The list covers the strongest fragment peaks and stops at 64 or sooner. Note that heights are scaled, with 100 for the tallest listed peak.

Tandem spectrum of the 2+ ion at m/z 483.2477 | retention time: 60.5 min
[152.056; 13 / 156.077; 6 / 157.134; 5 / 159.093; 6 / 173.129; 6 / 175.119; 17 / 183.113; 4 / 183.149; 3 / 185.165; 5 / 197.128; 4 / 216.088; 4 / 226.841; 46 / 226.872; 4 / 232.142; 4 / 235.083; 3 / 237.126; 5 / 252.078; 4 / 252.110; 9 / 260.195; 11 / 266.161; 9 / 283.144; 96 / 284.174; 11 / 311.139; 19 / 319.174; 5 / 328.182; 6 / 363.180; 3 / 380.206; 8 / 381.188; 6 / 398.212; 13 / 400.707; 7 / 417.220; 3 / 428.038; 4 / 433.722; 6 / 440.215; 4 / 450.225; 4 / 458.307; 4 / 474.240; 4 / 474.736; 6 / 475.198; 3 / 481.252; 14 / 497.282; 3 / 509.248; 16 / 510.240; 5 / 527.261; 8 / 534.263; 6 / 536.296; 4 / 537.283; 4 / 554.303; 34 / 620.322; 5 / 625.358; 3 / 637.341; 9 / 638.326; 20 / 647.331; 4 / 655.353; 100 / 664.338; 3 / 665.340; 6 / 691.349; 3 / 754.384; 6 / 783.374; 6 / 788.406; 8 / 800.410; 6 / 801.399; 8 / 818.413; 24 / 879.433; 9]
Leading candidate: FYTGVNHK [99%]
Elemental formula: C45H64N12O12
Monoisotopic mass: 964.4767 Da
Error: +4.3 ppm
Explained intensity: 57%
Cleavages seen: 6 of 7
Protein: Elongation factor G (fusA, P0A6N0)
Residues: 32-39
Protein's organism: Escherichia coli
Cleavage: one end was not made by the enzyme
Residues the ladder does not order: H7-K8
Ion assignments: y2 +HK (284.174), y3 +N (398.212), y4 +V (497.282), y5 +G (554.303), y6 +T (655.353), y6++ (328.182), y7 +Y (818.413), b2 +FY (311.139), y2-H2O (266.161), y3-H2O (380.206), y3-NH3 (381.188), y5-NH3 (537.283), y6-H2O (637.341), y6-NH3 (638.326), y6-H2O++ (319.174), y7-H2O (800.410), y7-H2O++ (400.707), a2 (283.144), p-H2O++ (474.240), p-NH3++ (474.736), internal NH (252.110)

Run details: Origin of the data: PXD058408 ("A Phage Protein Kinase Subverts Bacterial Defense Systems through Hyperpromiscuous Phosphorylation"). Sampled organism(s): Escherichia coli. Proteins were proteolysed with trypsin. Spectra were acquired by HCD fragmentation.